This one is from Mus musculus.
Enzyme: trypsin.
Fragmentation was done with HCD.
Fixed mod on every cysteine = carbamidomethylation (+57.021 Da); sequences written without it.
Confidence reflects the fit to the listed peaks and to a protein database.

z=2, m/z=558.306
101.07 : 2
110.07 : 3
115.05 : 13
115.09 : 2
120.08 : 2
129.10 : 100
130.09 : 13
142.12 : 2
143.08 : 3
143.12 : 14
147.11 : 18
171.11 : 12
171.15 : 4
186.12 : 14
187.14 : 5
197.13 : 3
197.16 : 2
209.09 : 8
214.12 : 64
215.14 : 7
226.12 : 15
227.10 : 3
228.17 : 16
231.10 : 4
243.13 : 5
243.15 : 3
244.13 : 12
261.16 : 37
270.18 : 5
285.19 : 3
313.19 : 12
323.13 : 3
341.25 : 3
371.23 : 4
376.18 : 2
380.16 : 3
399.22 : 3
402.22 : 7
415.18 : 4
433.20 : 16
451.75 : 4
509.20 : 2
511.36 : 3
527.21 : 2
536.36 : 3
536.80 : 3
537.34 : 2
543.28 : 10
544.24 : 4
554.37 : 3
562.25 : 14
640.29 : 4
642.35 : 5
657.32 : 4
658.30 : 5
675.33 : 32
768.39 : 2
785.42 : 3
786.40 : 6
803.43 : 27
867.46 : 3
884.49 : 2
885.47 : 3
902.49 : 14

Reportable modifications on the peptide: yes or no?
Yes. To report: carbamylation on the N-terminus.

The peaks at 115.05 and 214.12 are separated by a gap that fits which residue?
The spacing of 99.07 matches valine (V), whose residue mass is 99.07.

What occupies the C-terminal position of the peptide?
Lysine, K.

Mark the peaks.
129.10: y1-H2O; 214.12: b2; 261.16: y2; 675.33: y6; 803.43: y7; 147.11: y1; 228.17: int(VK); 433.20: y4; 562.25: y5; 186.12: a2; 902.49: y8; 115.05: b1; 130.09: y1-NH3; 313.19: b3; 244.13: y2-NH3; 215.14: int(LE-CO); 402.22: y7²⁺; 786.40: y7-NH3; 658.30: y6-NH3; 243.13: int(LE); 657.32: y6-H2O; 544.24: y5-H2O; 451.75: y8²⁺; 371.23: int(KLE); 415.18: int(LEGD); 285.19: a3; 243.15: y2-H2O; 536.36: b5-H2O; 885.47: y8-NH3; 554.37: b5; 785.42: y7-H2O; 341.25: int(VKL); 537.34: b5-NH3; 884.49: y8-H2O; 376.18: y3

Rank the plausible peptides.
(carb)-AVVKLEGDNK, probability 90%

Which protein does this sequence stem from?
Fatty acid-binding protein, liver (Fabp1, P12710), residues 81 to 90.

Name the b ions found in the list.
b1, b2, b3 and b5.